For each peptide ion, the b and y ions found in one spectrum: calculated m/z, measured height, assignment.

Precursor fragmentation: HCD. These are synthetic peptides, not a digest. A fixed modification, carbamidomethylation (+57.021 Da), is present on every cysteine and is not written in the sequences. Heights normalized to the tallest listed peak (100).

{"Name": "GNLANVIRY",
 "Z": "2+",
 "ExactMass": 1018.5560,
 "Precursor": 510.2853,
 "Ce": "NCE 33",
 "msms": [[172.072, 69, "b2"], [182.081, 5, "y1"], [285.156, 33, "b3"], [338.182, 20, "y2"], [356.193, 3, "b4"], [451.266, 35, "y3"], [550.335, 23, "y4"], [569.304, 1, "b6"], [664.378, 97, "y5"], [735.415, 100, "y6"], [838.489, 2, "b8"], [848.499, 22, "y7"]]}

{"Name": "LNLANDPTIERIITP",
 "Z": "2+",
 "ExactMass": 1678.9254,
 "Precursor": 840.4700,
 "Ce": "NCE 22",
 "msms": [[116.071, 12, "y1"], [217.118, 58, "y2"], [228.134, 16, "b2"], [330.202, 3, "y3"], [341.218, 16, "b3"], [412.255, 11, "b4"], [526.298, 6, "b5"], [599.388, 5, "y5"], [619.330, 7, "b11^2"], [641.325, 18, "b6"], [670.364, 1, "y12^2"], [675.872, 27, "b12^2"], [726.906, 14, "y13^2"], [728.430, 8, "y6"], [732.414, 39, "b13^2"], [782.938, 100, "b14^2"], [783.928, 1, "y14^2"], [952.510, 3, "b9"], [1039.615, 24, "y9"], [1081.552, 2, "b10"], [1154.642, 6, "y10"], [1237.654, 2, "b11"], [1268.684, 10, "y11"], [1339.722, 6, "y12"], [1350.738, 5, "b12"], [1452.806, 1, "y13"], [1463.822, 24, "b13"], [1564.869, 3, "b14"]]}

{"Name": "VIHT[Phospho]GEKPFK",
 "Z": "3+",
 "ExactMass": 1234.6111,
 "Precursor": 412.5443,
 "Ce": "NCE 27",
 "msms": [[147.113, 17, "y1"], [196.121, 3, "y3^2"], [213.160, 14, "b2"], [294.181, 8, "y2"], [350.219, 5, "b3"], [353.200, 3, "y6^2"], [391.234, 32, "y3"], [512.237, 100, "y8^2"], [519.329, 7, "y4"], [568.779, 38, "y9^2"], [705.393, 13, "y6"], [886.407, 5, "y7"]]}

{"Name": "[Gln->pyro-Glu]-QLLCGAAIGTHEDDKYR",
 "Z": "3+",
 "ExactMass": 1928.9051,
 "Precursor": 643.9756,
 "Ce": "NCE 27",
 "msms": [[175.119, 2, "y1"], [225.123, 2, "b2"], [291.156, 1, "y4^2"], [338.207, 11, "b3"], [466.277, 4, "y3"], [481.720, 5, "y7^2"], [498.238, 3, "b4"], [532.244, 10, "y8^2"], [555.260, 5, "b5"], [560.755, 20, "y9^2"], [581.304, 2, "y4"], [617.297, 16, "y10^2"], [617.798, 9, "b12^2"], [626.297, 7, "b6"], [652.815, 31, "y11^2"], [688.334, 16, "y12^2"], [696.331, 1, "y5"], [697.334, 3, "b7"], [716.844, 100, "y13^2"], [796.860, 57, "y14^2"], [825.374, 3, "y6"], [853.402, 5, "y15^2"], [962.433, 3, "y7"], [1063.480, 1, "y8"], [1120.502, 6, "y9"]]}

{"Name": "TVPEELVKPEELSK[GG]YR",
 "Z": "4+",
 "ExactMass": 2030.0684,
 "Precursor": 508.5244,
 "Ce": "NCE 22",
 "msms": [[201.123, 10, "b2"], [568.291, 1, "y8^2"], [610.991, 100, "y14^3"], [667.352, 1, "y4"], [802.936, 3, "y12^2"]]}

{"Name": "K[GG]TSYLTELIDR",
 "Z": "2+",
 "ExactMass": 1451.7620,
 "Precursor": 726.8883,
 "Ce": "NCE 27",
 "msms": [[175.119, 12, "y1"], [290.146, 10, "y2"], [344.193, 30, "b2"], [403.230, 11, "y3"], [431.225, 14, "b3"], [516.314, 14, "y4"], [594.288, 12, "b4"], [645.357, 14, "y5"], [707.372, 17, "b5"], [746.404, 39, "y6"], [808.420, 6, "b6"], [859.488, 32, "y7"], [937.463, 6, "b7"], [1022.552, 29, "y8"], [1050.547, 5, "b8"], [1109.584, 100, "y9"], [1163.631, 5, "b9"], [1210.631, 27, "y10"], [1278.658, 3, "b10"]]}

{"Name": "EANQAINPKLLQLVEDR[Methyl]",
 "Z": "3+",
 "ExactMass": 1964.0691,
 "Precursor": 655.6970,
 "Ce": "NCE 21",
 "msms": [[189.135, 1, "y1"], [201.087, 4, "b2"], [266.640, 1, "y4^2"], [304.162, 3, "y2"], [315.130, 3, "b3"], [323.182, 4, "y5^2"], [387.211, 6, "y6^2"], [433.204, 12, "y3"], [443.188, 7, "b4"], [443.753, 4, "y7^2"], [514.226, 11, "b5"], [532.273, 20, "y4"], [540.296, 3, "b10^2"], [564.343, 2, "y9^2"], [596.838, 5, "b11^2"], [612.869, 41, "y10^2"], [627.310, 9, "b6"], [645.357, 22, "y5"], [660.867, 7, "b12^2"], [669.891, 94, "y11^2"], [717.409, 4, "b13^2"], [726.433, 100, "y12^2"], [741.353, 3, "b7"], [761.951, 81, "y13^2"], [766.943, 2, "b14^2"], [773.415, 18, "y6"], [825.981, 18, "y14^2"], [883.002, 22, "y15^2"], [886.499, 4, "y7"], [999.583, 3, "y8"]]}

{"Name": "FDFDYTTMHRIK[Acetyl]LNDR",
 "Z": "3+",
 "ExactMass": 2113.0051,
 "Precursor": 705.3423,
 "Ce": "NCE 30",
 "msms": [[175.119, 32, "y1"], [263.103, 72, "b2"], [410.171, 4, "b3"], [478.785, 10, "y7^2"], [525.198, 11, "b4"], [547.315, 18, "y8^2"], [612.835, 15, "y9^2"], [663.359, 38, "y10^2"], [687.378, 7, "y5"], [713.883, 87, "y11^2"], [795.414, 100, "y12^2"], [800.462, 6, "y6"], [852.928, 92, "y13^2"], [926.462, 96, "y14^2"], [970.454, 1, "b15^2"], [983.976, 53, "y15^2"]]}

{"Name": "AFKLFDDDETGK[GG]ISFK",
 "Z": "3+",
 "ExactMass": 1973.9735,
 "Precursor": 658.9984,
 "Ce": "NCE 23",
 "msms": [[147.113, 22, "y1"], [219.113, 15, "b2"], [294.181, 19, "y2"], [347.208, 11, "b3"], [368.721, 6, "y5^2"], [381.213, 49, "y3"], [397.232, 25, "y6^2"], [447.756, 54, "y7^2"], [460.292, 26, "b4"], [476.724, 15, "b8^2"], [494.297, 38, "y4"], [512.277, 16, "y8^2"], [541.245, 23, "b9^2"], [569.791, 22, "y9^2"], [591.769, 18, "b10^2"], [607.360, 18, "b5"], [627.304, 25, "y10^2"], [684.818, 19, "y11^2"], [722.387, 22, "b6"], [736.435, 18, "y5"], [741.349, 25, "b12^2"], [758.352, 38, "y12^2"], [793.457, 100, "y6"], [797.891, 19, "b13^2"], [814.894, 54, "y13^2"], [837.414, 17, "b7"], [841.407, 14, "b14^2"], [878.941, 63, "y14^2"], [894.504, 72, "y7"], [914.941, 14, "b15^2"], [952.441, 43, "b8"], [1023.547, 9, "y8"], [1081.484, 40, "b9"], [1182.531, 10, "b10"]]}

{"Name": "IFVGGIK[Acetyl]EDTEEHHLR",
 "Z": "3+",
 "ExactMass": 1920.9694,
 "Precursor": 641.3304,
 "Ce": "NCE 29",
 "msms": [[175.119, 11, "y1"], [261.160, 42, "b2"], [288.203, 17, "y2"], [425.262, 9, "y3"], [518.744, 2, "y8^2"], [562.321, 6, "y4"], [583.265, 7, "y9^2"], [668.318, 30, "y10^2"], [691.363, 7, "y5"], [724.860, 7, "y11^2"], [753.371, 22, "y12^2"], [781.882, 100, "y13^2"], [831.416, 93, "y14^2"], [904.950, 26, "y15^2"], [921.454, 4, "y7"], [1036.481, 12, "y8"], [1165.523, 18, "y9"], [1335.629, 10, "y10"]]}

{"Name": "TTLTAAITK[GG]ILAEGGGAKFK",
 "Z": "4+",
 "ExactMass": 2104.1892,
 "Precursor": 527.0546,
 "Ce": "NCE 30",
 "msms": [[147.113, 8, "y1"], [203.103, 63, "b2"], [275.671, 4, "y5^2"], [294.181, 11, "y2"], [304.182, 12, "y6^2"], [316.187, 3, "b3"], [332.692, 24, "y7^2"], [397.214, 13, "y8^2"], [417.234, 4, "b4"], [422.276, 6, "y3"], [432.732, 27, "y9^2"], [444.926, 5, "y12^3"], [478.609, 23, "y13^3"], [488.271, 4, "b5"], [489.274, 42, "y10^2"], [493.313, 3, "y4"], [508.293, 4, "b9^2"], [516.303, 10, "y14^3"], [539.982, 8, "y15^3"], [545.816, 34, "y11^2"], [550.335, 7, "y5"], [559.309, 15, "b6"], [563.661, 10, "y16^3"], [597.344, 26, "y17^3"], [607.356, 19, "y6"], [635.039, 13, "y18^3"], [664.378, 73, "y7"], [666.885, 39, "y12^2"], [668.721, 3, "y19^3"], [672.393, 7, "b7"], [717.409, 100, "y13^2"], [773.951, 46, "y14^2"], [793.420, 40, "y8"], [809.470, 55, "y15^2"], [844.988, 65, "y16^2"], [864.457, 62, "y9"], [895.512, 37, "y17^2"], [977.541, 33, "y10"], [1090.625, 15, "y11"]]}

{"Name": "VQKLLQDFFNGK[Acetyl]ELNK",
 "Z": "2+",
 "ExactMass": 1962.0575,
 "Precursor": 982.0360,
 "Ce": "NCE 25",
 "msms": [[228.134, 41, "b2"], [261.156, 30, "y2"], [356.229, 27, "b3"], [374.240, 29, "y3"], [469.313, 47, "b4"], [582.397, 26, "b5"], [730.409, 37, "y6"], [844.452, 23, "y7"], [868.473, 100, "y14^2"], [972.551, 30, "b8"], [991.521, 31, "y8"], [1253.616, 34, "y10"], [1381.675, 37, "y11"], [1494.759, 32, "y12"], [1607.843, 38, "y13"]]}